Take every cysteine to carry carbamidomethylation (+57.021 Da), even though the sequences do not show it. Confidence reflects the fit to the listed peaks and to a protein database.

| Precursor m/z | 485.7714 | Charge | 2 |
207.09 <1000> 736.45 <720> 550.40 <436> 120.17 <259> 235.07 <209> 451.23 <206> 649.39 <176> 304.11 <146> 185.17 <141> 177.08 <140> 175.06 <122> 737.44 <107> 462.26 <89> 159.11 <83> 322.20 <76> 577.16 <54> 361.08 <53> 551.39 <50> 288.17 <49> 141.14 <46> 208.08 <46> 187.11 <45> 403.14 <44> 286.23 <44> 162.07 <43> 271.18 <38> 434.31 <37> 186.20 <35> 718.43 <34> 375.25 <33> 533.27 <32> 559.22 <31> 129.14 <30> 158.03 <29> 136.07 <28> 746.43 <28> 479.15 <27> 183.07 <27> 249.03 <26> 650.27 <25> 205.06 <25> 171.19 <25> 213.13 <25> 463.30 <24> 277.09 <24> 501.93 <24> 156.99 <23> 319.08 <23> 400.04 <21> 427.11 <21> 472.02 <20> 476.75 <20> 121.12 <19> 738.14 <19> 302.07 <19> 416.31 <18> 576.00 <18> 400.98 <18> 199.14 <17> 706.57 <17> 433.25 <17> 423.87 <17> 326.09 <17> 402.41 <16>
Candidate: SFSVVYLR, high
PTMs: none; Error: -0.1 ppm; Backbone bonds with an ion: 6 of 7; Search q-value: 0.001; Measured neutral mass: 969.528 Da; Order taken from the database: S1-F2
Peaks accounted for:
| m/z | ion |
|---|---|
| 207.09 | a2 |
| 736.45 | y6 |
| 550.40 | y4 |
| 120.17 | immonium F |
| 235.07 | b2 |
| 451.23 | y3 |
| 649.39 | y5 |
| 304.11 | b3-H2O |
| 175.06 | y1 |
| 737.44 | y6 isotope |
| 322.20 | b3 |
| 551.39 | y4 isotope |
| 288.17 | y2 |
| 403.14 | b4-H2O |
| 271.18 | y2-NH3 |
| 434.31 | y3-NH3 |
| 718.43 | y6-H2O |
| 533.27 | y4-NH3 |
| 158.03 | y1-NH3 |
| 136.07 | immonium Y |
| 650.27 | y5 isotope |

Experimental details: Species in the dataset: Rhizobium sp. Leaf68 and Sphingomonas sp. Leaf257. Peptides were produced with trypsin as the protease. Spectra were recorded on Orbitrap Fusion using HCD fragmentation. MS2 resolution: low (0.5 m/z tolerance).